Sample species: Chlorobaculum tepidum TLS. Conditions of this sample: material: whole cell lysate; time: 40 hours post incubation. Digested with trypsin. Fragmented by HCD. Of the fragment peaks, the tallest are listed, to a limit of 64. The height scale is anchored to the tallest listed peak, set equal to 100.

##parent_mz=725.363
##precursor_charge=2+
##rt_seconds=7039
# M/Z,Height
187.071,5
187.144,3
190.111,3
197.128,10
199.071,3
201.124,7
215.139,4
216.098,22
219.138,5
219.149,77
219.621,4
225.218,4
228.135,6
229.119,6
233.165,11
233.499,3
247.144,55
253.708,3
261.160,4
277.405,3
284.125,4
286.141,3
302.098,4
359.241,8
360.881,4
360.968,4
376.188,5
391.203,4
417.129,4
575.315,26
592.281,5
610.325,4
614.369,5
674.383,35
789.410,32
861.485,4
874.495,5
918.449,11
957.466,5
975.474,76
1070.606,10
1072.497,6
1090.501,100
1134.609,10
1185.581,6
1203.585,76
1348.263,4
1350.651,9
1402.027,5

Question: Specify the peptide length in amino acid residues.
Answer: Residue count: 13.

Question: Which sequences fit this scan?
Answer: VFLDGEDVSEAIR
Estimated probability: 99%

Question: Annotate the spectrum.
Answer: internal-GE (187.071), internal-LD-CO (201.124), a2 (219.149), internal-LD (229.119), internal-FL-CO (233.165), b2 (247.144), internal-FL (261.160), internal-LDG (286.141), internal-DGE (302.098), y3 (359.241), internal-FLD (376.188), internal-DGED (417.129), y5 (575.315), y6 (674.383), y7 (789.410), y8 (918.449), y9-H2O (957.466), y9 (975.474), y10-H2O (1072.497), y10 (1090.501), y11-H2O (1185.581), y11 (1203.585), y12 (1350.651)

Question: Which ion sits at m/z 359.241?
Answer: For m/z 359.241, the assignment is y3: the last 3 residues (AIR), charge 1+.

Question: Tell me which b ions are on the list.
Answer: b2.

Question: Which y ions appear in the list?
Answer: y3, y5, y6, y7, y8, y9, y10, y11 and y12.